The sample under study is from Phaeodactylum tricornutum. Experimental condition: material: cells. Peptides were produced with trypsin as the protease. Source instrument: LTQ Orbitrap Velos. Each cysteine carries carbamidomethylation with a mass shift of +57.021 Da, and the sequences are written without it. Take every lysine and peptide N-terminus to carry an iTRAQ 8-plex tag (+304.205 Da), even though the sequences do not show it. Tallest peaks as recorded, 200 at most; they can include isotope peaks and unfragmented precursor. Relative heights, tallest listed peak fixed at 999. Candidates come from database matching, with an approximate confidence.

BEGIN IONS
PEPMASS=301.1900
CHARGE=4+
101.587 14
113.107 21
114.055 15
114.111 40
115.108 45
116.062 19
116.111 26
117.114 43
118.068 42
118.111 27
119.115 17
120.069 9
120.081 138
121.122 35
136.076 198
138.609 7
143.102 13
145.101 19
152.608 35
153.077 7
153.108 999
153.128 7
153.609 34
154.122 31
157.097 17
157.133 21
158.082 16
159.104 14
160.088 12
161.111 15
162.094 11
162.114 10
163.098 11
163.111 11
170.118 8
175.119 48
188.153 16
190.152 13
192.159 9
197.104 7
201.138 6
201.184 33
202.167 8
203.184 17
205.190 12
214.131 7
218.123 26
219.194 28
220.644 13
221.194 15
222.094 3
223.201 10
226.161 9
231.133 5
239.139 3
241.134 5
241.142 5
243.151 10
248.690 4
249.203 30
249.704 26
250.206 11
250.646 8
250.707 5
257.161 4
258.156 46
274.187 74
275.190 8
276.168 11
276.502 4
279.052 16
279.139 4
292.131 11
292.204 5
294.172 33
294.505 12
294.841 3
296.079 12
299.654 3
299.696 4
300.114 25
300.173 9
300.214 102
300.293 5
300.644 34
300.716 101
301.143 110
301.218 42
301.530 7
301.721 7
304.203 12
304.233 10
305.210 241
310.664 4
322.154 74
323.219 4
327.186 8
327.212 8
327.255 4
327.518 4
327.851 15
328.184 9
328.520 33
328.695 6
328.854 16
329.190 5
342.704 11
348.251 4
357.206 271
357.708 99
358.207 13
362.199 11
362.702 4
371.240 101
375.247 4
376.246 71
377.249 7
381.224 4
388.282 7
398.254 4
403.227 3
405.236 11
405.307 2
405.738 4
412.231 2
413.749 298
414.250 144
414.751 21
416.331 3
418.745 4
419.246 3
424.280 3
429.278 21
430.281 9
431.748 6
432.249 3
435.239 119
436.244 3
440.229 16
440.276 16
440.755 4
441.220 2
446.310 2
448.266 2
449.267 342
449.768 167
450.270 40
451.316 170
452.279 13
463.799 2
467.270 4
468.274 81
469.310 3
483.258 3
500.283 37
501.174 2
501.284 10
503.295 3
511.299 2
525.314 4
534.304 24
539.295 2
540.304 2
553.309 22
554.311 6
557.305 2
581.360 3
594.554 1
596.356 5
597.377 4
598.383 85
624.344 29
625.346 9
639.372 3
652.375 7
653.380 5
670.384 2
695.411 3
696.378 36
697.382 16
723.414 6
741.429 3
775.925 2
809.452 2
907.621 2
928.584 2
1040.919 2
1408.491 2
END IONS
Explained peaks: reporter ion at 113.107, reporter ion at 114.111, reporter ion at 115.108, reporter ion at 116.111, reporter ion at 117.114, reporter ion at 118.111, reporter ion at 119.115, reporter ion at 121.122, y1 at 175.119, y4(2+) at 250.646, y2-NH3 at 257.161, y2 at 274.187, y2 13C at 275.190, y7(3+) at 276.168, y7(3+) 13C at 276.502, whole tag at 305.210, int IGR at 327.212, y5(2+) at 328.695, a1 at 348.251, y6(2+) at 357.206, y6(2+) 13C at 357.708, y6(2+) 13C2 at 358.207, b1 at 376.246, b1 13C at 377.249, y3 at 403.227, y7-NH3(2+) at 405.236, y7-NH3(2+) 13C at 405.738, y7(2+) at 413.749, y7(2+) 13C at 414.250, y7(2+) 13C2 at 414.751, y4-NH3 at 483.258, y4 at 500.283, y4 13C at 501.284, y6-NH3 at 696.378, y6-NH3 13C at 697.382
Suggested sequence: AIGRPEVR
Probability: 0.95
Chemical formula: C45[13C]7H92N17[15N]O14 | Monoisotopic mass: 1200.7246 Da | Intensity explained: 29% | Protein's organism: Phaeodactylum tricornutum | Neutral mass: 1200.731 Da